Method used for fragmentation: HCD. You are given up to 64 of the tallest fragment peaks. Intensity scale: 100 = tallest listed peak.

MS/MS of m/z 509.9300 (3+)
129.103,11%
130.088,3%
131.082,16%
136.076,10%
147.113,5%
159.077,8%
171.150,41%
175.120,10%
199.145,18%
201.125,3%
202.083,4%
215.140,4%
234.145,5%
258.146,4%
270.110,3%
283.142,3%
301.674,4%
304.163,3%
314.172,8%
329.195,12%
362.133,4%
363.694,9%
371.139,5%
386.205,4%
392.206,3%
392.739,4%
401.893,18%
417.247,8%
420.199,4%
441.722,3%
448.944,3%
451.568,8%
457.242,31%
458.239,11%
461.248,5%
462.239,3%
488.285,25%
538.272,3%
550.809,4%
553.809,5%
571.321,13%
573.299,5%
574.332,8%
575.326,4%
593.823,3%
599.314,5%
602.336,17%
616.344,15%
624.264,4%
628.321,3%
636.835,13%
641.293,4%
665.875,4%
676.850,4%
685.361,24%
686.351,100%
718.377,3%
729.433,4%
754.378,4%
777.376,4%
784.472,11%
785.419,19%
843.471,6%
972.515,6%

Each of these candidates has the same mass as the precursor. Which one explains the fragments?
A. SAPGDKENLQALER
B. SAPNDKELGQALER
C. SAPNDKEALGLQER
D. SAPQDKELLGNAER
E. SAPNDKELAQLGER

SAPGDKENLQALER, candidate A.

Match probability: 99%
Peak labels: y(1) +R at 175.120; y(2) +E at 304.163; y(3) +L at 417.247; y(4) +A at 488.285; y(5) +Q at 616.344; y(6) +L at 729.433; y(7) +N at 843.471; y(8) +E at 972.515; y(9)^2 +K at 550.809; y(11)^2 +GD at 636.835; y(12)^2 +P at 685.361; y(12)^3 at 457.242; b(2) +SA at 159.077; y(5)-NH3 at 599.314; y(11)-NH3^2 at 628.321; y(12)-NH3^2 at 676.850; a(2) at 131.082; internal PGD at 270.110; internal ALE at 314.172; internal PGDKEN at 641.293